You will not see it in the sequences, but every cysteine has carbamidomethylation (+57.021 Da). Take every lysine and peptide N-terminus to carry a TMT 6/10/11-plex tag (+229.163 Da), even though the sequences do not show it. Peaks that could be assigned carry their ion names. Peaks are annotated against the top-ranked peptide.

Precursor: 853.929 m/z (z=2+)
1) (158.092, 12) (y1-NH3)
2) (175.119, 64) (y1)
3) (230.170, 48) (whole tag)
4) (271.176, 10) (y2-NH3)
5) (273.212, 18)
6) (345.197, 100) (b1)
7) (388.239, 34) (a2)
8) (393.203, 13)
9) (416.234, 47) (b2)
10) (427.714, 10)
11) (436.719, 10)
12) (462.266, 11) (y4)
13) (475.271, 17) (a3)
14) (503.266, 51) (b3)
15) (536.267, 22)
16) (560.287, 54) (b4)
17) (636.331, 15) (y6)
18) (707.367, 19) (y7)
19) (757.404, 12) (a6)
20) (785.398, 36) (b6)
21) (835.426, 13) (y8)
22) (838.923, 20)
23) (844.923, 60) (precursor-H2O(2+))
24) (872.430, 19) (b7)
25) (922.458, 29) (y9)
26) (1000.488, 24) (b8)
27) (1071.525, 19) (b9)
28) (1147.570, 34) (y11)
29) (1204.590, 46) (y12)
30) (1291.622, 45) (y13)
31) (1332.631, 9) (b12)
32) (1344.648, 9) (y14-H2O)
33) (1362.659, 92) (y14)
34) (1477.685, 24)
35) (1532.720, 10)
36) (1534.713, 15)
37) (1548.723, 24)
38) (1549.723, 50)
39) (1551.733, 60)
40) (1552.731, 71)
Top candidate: DASGPQSQASSSSIR [99%]
Modified residues: only the fixed ones
Elemental formula: C65[13C]4H116N21[15N]O28
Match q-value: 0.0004
Protein's organism: Rattus norvegicus
Observed mass: 1705.843 Da
Order not shown by the fragments: P5-Q6, S13-I14

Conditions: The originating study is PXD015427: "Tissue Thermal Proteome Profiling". organism=Rattus norvegicus. Heated tissue or blood lysates processed with modified SP3, trypsin digestion, TMT10 labelling; shotgun LC-MS/MS on Q Exactive and Orbitrap Fusion Lumos. Proteolysis was carried out with trypsin. Dissociation method: HCD.